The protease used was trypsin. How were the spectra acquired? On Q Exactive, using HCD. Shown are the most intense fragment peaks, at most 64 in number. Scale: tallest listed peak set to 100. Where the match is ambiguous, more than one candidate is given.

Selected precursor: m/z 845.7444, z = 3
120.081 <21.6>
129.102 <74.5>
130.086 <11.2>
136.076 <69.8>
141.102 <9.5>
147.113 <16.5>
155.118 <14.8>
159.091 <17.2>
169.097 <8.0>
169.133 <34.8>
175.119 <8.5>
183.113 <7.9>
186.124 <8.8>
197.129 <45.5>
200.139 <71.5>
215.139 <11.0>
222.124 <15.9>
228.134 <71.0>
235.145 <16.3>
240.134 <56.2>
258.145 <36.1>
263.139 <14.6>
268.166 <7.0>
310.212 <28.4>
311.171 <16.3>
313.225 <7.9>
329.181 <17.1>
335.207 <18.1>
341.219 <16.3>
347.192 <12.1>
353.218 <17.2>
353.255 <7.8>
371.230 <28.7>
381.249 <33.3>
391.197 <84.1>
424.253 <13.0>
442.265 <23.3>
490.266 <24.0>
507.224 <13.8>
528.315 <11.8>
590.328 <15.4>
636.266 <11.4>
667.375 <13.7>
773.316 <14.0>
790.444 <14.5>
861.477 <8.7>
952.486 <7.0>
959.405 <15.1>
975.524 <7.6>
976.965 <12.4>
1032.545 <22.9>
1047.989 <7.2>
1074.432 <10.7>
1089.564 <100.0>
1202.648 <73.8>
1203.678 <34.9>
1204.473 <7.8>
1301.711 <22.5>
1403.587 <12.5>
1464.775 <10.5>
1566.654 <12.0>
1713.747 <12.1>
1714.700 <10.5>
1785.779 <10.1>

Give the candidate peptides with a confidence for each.
EKLAPVLAFYTVEDWHEAC(+57.02)EK (98%)

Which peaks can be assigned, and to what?
y_1 (147.113), y_4 (507.224), y_5 (636.266), y_7 (959.405), y_8 (1074.432), y_11 (1403.587), y_12 (1566.654), b_2 (258.145), b_3 (371.230), b_4 (442.265), y_1-H2O (129.102), y_1-NH3 (130.086), b_2-H2O (240.134), b_3-H2O (353.218), b_4-H2O (424.253), int. APV (268.166), int. PVL (310.212), int. KLA (313.225), int. LAPV (381.249), int. PVLAF (528.315), F immonium (120.081), Y immonium (136.076), W immonium (159.091)

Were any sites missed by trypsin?
1: after K2.